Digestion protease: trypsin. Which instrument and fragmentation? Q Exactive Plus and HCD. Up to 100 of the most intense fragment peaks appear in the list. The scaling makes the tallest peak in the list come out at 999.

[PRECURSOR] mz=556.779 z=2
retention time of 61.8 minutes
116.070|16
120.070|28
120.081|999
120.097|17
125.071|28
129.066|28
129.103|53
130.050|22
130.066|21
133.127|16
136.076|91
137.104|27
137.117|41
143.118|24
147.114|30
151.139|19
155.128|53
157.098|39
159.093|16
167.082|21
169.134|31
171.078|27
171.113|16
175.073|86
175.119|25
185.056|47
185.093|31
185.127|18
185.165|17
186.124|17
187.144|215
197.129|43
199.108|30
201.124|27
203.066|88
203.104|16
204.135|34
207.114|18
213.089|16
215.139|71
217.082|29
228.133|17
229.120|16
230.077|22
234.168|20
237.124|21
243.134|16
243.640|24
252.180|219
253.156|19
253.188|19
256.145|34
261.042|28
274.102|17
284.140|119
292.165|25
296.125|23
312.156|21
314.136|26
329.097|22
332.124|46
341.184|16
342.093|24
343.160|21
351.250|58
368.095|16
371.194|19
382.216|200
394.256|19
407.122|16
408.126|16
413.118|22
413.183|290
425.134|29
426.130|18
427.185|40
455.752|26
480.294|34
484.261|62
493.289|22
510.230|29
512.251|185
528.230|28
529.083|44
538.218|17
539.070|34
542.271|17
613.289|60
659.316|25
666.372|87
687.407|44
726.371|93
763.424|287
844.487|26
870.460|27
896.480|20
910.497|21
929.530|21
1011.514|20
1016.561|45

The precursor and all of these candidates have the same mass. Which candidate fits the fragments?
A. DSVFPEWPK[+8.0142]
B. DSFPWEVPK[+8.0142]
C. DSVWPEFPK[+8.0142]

B fits best.

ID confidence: 0.99
Matched peaks: 155.128 y1, 252.180 y2, 351.250 y3, 480.294 y4, 666.372 y5, 763.424 y6, 382.216 y6++, 910.497 y7, 455.752 y7++, 203.066 b2, 137.117 y1-H2O, 234.168 y2-H2O, 185.056 b2-H2O, 332.124 b3-H2O, 175.073 a2, 169.134 int. VP-CO, 197.129 int. VP, 201.124 int. EV-CO, 229.120 int. EV, 256.145 int. PW-CO, 284.140 int. PW, 413.183 int. PWE, 512.251 int. PWEV, 120.081 imm F, 159.093 imm W